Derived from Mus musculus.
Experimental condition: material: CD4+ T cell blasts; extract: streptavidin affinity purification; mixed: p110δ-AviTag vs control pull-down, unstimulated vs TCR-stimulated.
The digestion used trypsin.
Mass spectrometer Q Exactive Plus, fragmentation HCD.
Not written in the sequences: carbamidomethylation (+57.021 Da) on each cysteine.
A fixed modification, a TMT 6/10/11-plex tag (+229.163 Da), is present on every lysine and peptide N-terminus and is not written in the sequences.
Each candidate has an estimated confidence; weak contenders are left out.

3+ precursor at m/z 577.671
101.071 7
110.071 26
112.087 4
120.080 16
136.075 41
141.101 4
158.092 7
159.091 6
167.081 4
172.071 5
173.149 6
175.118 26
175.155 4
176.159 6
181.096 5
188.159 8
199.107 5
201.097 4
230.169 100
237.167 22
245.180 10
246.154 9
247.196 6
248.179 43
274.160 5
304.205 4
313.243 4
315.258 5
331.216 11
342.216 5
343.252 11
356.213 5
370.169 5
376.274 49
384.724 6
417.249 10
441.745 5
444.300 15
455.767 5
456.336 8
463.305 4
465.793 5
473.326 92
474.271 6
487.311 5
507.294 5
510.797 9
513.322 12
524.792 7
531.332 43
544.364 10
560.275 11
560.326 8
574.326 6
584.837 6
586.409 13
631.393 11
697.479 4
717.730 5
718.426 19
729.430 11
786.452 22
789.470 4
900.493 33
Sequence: TLSPTGNISSAPK
Certainty: confident, 99%
Modified residues: only the fixed ones
Bonds covered: 11 of 12
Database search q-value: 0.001
Protein: SUN domain-containing protein 1 (Sun1, Q9D666)
Protein's organism: Mus musculus
What each peak is: cleaved tag at 230.169, y2++ at 237.167, b1 at 331.216, internal PTGN at 370.169, y1 at 376.274, b2 at 444.300, y2 at 473.326, b3-H2O at 513.322, b3 at 531.332, y3 at 544.364, y4 at 631.393, y5 at 718.426, b5 at 729.430, b6 at 786.452, b7 at 900.493